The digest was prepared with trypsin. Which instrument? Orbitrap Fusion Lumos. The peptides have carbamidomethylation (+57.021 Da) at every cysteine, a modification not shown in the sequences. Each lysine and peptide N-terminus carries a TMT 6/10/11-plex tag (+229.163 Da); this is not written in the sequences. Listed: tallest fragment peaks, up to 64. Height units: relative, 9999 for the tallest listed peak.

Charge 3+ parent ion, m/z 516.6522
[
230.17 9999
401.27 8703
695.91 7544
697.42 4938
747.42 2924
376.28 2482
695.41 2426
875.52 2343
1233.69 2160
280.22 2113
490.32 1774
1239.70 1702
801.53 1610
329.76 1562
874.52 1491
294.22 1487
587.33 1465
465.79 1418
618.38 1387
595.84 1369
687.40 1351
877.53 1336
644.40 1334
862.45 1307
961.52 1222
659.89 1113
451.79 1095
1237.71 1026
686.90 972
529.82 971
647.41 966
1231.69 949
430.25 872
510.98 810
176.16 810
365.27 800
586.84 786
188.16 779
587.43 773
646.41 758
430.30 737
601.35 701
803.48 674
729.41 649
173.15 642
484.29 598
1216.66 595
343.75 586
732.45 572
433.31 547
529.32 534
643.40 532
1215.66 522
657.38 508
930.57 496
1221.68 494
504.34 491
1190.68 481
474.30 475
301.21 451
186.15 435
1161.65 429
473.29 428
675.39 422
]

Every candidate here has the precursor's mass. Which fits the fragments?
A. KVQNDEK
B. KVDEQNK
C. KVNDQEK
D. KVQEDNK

It's B: KVDEQNK. Count the b and y ions that match: 7 for A, 15 for B, 7 for C and 9 for D.

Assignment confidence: secure, 99%
Peaks accounted for: 230.17 [cleaved tag], 294.22 [b1++], 343.75 [b2++], 376.28 [y1+], 401.27 [b3++], 465.79 [b4++], 473.29 [y2-NH3+], 490.32 [y2+], 510.98 [prec-NH3+++], 529.82 [b5++], 586.84 [b6++], 587.43 [b1+], 601.35 [y3-NH3+], 618.38 [y3+], 729.41 [y4-H2O+], 747.42 [y4+], 801.53 [b3+], 862.45 [y5+], 930.57 [b4+], 961.52 [y6+]